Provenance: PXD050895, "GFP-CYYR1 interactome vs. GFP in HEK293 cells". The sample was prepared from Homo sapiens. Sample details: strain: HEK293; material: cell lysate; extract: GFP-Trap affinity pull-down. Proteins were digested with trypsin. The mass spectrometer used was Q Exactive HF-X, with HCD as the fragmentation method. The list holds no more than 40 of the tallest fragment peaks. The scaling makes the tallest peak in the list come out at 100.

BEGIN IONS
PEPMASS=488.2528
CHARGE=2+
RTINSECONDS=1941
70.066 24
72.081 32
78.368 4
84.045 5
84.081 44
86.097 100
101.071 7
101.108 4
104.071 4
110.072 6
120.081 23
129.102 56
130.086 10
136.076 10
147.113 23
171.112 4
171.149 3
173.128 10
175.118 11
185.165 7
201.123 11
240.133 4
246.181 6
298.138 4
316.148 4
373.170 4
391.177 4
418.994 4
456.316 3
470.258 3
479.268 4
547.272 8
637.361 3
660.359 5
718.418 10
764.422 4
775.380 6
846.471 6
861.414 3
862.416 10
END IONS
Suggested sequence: LSDIGVEDK
Estimated probability: 0.99
Mods: none | Formula: C41H70N10O17 | Precursor error: -1.0 ppm | Explained intensity: 70% | Bonds covered: 6 of 8 | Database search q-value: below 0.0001 | Protein: Zinc finger protein 503 (ZNF503, Q96F45) | Organism: Homo sapiens | Neutral mass: 974.491 Da
Labelled peaks: 86.10 (L/I immonium) | 129.10 (y1-18) | 84.08 (K-17 immonium) | 72.08 (V immonium) | 147.11 (y1) | 201.12 (b2) | 173.13 (a2) | 130.09 (y1-17) | 862.42 (y8) | 547.27 (y5) | 775.38 (y7) | 660.36 (y6) | 84.05 (E-18 immonium) | 316.15 (b3) | 101.11 (K immonium) | 171.11 (int(IG)) | 391.18 (y3) | 298.14 (b3-18) | 373.17 (y3-18)